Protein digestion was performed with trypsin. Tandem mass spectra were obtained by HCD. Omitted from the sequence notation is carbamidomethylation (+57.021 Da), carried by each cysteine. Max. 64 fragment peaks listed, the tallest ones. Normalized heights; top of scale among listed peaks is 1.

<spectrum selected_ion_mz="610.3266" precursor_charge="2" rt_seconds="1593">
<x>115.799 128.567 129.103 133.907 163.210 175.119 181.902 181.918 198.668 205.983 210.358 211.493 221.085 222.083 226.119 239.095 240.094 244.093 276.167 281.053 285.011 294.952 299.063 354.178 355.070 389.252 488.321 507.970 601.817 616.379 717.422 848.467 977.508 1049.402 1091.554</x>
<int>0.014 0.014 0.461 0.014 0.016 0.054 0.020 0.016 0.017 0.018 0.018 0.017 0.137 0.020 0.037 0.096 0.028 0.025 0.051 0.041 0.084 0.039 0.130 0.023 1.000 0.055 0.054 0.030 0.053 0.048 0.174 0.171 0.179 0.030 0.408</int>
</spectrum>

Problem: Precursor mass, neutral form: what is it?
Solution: Mass (neutral) 1218.639 Da, computed as (m/z − 1.00728) × 2.

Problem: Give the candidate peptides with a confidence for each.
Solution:
- KNEMTQVITR | confident

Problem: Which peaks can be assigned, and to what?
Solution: 175.12: y1, 226.12: b2-17, 276.17: y2, 354.18: b3-18, 389.25: y3, 488.32: y4, 601.82: precursor-17^2+, 616.38: y5, 717.42: y6, 848.47: y7, 977.51: y8, 1091.55: y9

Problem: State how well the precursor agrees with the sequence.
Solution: The calculated value is m/z 610.3268, and the resulting error is -0.3 ppm.

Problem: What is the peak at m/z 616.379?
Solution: m/z 616.379, ion y5, the last 5 residues (QVITR), charge 1+.